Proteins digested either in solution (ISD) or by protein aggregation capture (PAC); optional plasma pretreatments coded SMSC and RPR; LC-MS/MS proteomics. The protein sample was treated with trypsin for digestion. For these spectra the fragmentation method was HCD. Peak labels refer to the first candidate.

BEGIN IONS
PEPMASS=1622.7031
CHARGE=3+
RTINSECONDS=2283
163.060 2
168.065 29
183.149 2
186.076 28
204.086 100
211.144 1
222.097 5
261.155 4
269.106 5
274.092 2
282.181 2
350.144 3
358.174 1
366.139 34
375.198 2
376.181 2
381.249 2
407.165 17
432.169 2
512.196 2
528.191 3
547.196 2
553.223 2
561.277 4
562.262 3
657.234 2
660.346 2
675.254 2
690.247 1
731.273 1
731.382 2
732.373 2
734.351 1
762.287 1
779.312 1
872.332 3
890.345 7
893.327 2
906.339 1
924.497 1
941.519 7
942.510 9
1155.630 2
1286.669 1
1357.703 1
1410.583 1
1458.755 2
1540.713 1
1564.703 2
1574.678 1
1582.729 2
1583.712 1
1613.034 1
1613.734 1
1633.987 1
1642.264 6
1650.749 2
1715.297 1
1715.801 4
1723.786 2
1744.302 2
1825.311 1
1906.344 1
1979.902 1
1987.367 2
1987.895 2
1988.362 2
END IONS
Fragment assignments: 261.155 is y3, 375.198 is y4, 561.277 is y5, 660.346 is y6, 731.382 is y7, 941.519 is y9, 269.106 is b2, 432.169 is b3, 547.196 is b4, 675.254 is b5, 762.287 is b6, 890.345 is b7, 1410.583 is b11, 358.174 is y4-NH3, 924.497 is y9-NH3, 872.332 is b7-H2O, 168.065 is HexNAc-2H2O oxonium, 186.076 is HexNAc-H2O oxonium, 204.086 is HexNAc oxonium, 366.139 is HexHexNAc oxonium, 528.191 is Hex2HexNAc oxonium, 1540.713 is Y0++, 1642.264 is Y1++, 183.149 is int(PI-CO), 211.144 is int(PI), 282.181 is int(PIA), 381.249 is int(VPIA), 734.351 is int(PPYYNV)
Possible peptides:
1. MHYDQSQPPYYNVTAMNVPIAVWNGGK with an N-glycan of about 1785 Da, composition not settled, taking the precursor as the M+1 isotope peak (good, 90%)